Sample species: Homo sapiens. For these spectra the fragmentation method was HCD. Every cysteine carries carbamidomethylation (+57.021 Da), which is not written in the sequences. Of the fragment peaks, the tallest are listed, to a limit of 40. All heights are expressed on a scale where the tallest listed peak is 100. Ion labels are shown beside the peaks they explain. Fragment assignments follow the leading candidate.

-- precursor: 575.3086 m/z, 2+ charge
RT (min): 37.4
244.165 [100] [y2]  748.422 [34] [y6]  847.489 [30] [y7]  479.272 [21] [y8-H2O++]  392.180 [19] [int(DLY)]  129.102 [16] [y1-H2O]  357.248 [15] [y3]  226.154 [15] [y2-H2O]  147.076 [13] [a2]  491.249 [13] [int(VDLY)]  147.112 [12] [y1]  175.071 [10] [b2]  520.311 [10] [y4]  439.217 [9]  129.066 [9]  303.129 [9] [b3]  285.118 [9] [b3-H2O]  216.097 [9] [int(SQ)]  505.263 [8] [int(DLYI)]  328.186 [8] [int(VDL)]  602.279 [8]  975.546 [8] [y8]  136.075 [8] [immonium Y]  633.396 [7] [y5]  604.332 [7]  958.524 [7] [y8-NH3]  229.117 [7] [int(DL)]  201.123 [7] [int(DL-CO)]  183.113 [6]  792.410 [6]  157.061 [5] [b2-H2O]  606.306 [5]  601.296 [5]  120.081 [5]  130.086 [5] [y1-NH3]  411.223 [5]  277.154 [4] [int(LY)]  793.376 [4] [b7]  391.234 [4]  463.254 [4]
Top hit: SSQVDLYIPK, probability 0.99
Mods: none
Chemical formula: C52H84N12O17
Theoretical neutral mass: 1148.6077 Da
Share of listed intensity explained: 85%
Backbone bonds with an ion: 8 of 9
Measured neutral mass: 1148.603 Da
Stretches of unproven order: none